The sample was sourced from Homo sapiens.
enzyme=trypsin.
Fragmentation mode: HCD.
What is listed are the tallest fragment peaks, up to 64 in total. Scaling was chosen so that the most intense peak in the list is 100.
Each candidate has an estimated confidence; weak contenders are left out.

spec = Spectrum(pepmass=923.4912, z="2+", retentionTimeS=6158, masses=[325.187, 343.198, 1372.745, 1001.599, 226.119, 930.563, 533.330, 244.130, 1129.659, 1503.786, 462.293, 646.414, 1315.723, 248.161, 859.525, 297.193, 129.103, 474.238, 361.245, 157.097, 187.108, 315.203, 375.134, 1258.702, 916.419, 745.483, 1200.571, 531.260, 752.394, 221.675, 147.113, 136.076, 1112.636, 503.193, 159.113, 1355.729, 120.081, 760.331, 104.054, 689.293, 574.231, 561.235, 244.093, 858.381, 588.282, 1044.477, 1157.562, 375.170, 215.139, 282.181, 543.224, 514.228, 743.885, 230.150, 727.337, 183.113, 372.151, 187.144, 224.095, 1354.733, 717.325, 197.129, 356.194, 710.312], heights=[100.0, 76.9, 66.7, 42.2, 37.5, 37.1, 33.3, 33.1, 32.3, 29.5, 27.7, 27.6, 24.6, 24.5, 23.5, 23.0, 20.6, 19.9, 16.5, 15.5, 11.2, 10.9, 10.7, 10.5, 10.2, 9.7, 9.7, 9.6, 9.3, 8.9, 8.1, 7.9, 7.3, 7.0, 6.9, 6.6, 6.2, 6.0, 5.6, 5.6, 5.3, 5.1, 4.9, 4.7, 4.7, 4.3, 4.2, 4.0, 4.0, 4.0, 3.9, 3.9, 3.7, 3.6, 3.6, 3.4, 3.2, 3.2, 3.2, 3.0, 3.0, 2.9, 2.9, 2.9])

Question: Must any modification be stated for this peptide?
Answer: Yes. On the peptide: carbamylation on the N-terminus.

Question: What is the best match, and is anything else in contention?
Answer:
- (carb)-ISVMGGEQAANVLATITK, 0.99

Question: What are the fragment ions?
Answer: 147.113 y1; 248.161 y2; 361.245 y3; 462.293 y4; 533.330 y5; 646.414 y6; 745.483 y7; 859.525 y8; 930.563 y9; 1001.599 y10; 1129.659 y11; 1258.702 y12; 1315.723 y13; 1372.745 y14; 1503.786 y15; 752.394 y15^2; 157.097 b1; 244.130 b2; 343.198 b3; 474.238 b4; 531.260 b5; 588.282 b6; 717.325 b7; 916.419 b9; 1200.571 b12; 230.150 y2-H2O; 1112.636 y11-NH3; 1354.733 y14-H2O; 1355.729 y14-NH3; 743.885 y15-NH3^2; 226.119 b2-H2O; 325.187 b3-H2O; 129.103 a1; 315.203 a3; 159.113 int SV-CO; 187.108 int SV; 187.144 int TI-CO; 197.129 int TI-H2O; 215.139 int TI; 244.093 int GGE; 356.194 int AANV; 372.151 int GGEQ; 375.134 int MGGE; 375.170 int SVMG; 104.054 immonium M

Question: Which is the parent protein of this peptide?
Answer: Methylcrotonoyl-CoA carboxylase beta chain, mitochondrial (MCCC2, Q9HCC0), residues 470 to 487.

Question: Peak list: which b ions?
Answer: b1, b2, b3, b4, b5, b6, b7, b9 and b12.

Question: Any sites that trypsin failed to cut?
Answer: Missed sites: 0.

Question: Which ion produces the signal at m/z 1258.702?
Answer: m/z 1258.702 is y12: the last 12 residues (EQAANVLATITK), charge 1+.